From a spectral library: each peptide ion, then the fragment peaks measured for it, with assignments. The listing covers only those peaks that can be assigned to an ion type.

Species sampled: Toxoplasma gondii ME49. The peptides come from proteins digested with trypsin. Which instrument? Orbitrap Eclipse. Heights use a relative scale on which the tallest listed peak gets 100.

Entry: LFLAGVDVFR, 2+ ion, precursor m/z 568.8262
86.096 22 imm L/I
120.081 29 imm F
157.133 4 internal LA-CO
175.119 6 y1
185.129 5 internal LA
233.165 67 a2
242.150 4 internal LAG
261.160 55 b2
272.124 1 internal GVD
305.162 3 y2-NH3
322.187 3 y2
343.163 2 internal AGVD
374.244 9 b3
421.257 14 y3
536.285 11 y4
635.350 7 y5
675.348 1 y6-NH3
692.374 64 y6
746.387 2 y7-NH3
763.411 91 y7
859.473 2 y8-NH3
876.494 100 y8
1023.562 14 y9
Est. probability: 99%

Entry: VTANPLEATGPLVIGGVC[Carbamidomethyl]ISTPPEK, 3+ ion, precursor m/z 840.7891
129.102 11 y1-H2O
133.043 6 imm C(cam)
143.118 8 internal IG-CO
147.113 9 y1
171.113 7 internal IG
173.128 7 a2
183.149 8 internal PL-CO
201.123 10 b2
211.145 6 internal PL
227.101 5 internal PE
228.134 7 internal IGG
246.126 6 internal C[Carbamidomethyl]I-CO
274.120 6 internal C[Carbamidomethyl]I
373.208 8 y3
386.204 9 b4
470.262 100 y4
571.308 9 y5
658.346 22 y6
725.390 7 b7
771.426 17 y7
931.455 19 y8
936.485 8 b10-H2O
937.470 7 b10-NH3
954.487 19 b10
1030.533 10 y9
1087.550 17 y10
1088.544 23 y10 isotope
1144.571 48 y11
1164.619 19 b12
1257.652 15 y12
1263.701 12 b13
Est. probability: 90%

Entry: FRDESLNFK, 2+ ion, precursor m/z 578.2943
84.044 6 imm E-H2O
84.080 14 imm K-NH3
86.096 21 imm L/I
102.055 5 imm E
120.080 45 imm F
129.101 44 y1-H2O
130.085 19 y1-NH3
147.112 43 y1
294.180 27 y2
569.780 21 precursor-NH3++
635.279 17 b5
720.368 20 a6
737.379 8 y6
748.362 42 b6
834.410 8 y7-H2O
862.403 100 b7
981.473 35 a8
1009.476 24 b8
Est. probability: 99%

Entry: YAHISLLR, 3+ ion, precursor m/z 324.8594
86.096 63 imm L/I
110.071 24 imm H
136.075 100 imm Y
158.092 3 y1-NH3
173.129 2 internal IS-CO
175.119 15 y1
181.108 6 internal AH-CO
183.113 2 internal IS-H2O
199.180 16 internal LL-CO
201.123 6 internal IS
207.111 2 a2
209.103 17 internal AH
223.155 5 internal HI-CO
227.176 8 internal LL
251.149 1 internal HI
271.176 6 y2-NH3
288.203 7 y2
322.185 2 internal AHI
369.734 3 y6++
372.167 4 b3
401.287 3 y3
470.309 1 y4-H2O
488.319 14 y4
583.391 2 y5-H2O
601.404 13 y5
Est. probability: 99%